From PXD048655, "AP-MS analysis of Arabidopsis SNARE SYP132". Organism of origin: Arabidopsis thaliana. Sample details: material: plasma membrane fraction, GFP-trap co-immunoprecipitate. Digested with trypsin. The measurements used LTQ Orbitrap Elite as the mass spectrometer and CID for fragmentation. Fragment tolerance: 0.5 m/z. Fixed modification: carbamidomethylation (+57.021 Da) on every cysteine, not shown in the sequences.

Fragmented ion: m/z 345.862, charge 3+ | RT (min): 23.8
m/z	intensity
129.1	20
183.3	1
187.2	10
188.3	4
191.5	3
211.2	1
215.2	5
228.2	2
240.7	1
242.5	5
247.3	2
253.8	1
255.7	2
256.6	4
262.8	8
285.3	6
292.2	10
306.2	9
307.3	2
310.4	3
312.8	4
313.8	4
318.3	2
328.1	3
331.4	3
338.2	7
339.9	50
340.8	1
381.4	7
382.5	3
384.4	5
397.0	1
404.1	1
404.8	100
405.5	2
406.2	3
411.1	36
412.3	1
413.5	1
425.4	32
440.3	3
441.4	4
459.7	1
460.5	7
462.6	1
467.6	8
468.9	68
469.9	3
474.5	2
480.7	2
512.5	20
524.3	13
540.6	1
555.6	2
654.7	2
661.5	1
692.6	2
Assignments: {"y2": 338.2, "y3": 425.4, "y4": 524.3, "y4++": 262.8, "y5++": 331.4, "y6++": 404.8, "y7++": 468.9, "b2": 228.2, "b4": 512.5, "b5++": 306.2, "precursor-H2O+++": 339.9}
Assignment: VKFHVSYR
Chance of being right: 99%
Next best: none in contention
Modifications: none; Matched intensity: 62%; Bond coverage: 6 of 7; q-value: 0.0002